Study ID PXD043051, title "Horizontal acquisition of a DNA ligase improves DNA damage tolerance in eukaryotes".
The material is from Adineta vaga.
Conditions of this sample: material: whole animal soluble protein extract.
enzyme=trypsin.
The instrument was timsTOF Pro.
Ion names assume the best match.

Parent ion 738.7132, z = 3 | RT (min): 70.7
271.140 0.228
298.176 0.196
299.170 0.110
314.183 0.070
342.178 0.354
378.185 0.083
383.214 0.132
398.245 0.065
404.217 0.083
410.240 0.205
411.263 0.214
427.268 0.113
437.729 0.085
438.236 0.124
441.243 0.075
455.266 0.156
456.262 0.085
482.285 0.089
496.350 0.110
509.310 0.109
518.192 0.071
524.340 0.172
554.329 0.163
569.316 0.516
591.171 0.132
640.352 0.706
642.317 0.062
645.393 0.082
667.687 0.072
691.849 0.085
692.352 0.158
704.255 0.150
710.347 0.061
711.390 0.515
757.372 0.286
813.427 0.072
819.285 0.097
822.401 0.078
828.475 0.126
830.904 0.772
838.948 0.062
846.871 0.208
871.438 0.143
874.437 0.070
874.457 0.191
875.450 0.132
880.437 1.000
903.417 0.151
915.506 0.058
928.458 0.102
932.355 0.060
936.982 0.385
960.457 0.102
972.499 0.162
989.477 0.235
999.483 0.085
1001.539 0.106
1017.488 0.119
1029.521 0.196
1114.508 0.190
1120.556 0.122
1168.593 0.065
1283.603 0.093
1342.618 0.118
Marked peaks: 271.140 (b3) | 299.170 (internal-NAI) | 314.183 (a4) | 342.178 (b4) | 378.185 (internal-VFM) | 404.217 (y4) | 427.268 (a5) | 438.236 (b5-NH3) | 455.266 (b5) | 554.329 (b6) | 642.317 (y12^2) | 645.393 (y6) | 691.849 (y13^2) | 757.372 (y14^2) | 822.401 (y15-NH3^2) | 830.904 (y15^2) | 871.438 (y16-H2O^2) | 880.437 (y16^2) | 928.458 (y17-NH3^2) | 936.982 (y17^2) | 972.499 (y18^2) | 1029.521 (y19^2) | 1168.593 (y11)
Best hit: GVNAIVFMVDAADHEKLDAAK - very strong
Molecular formula: C97H156N26O31S; Intensity explained: 44%; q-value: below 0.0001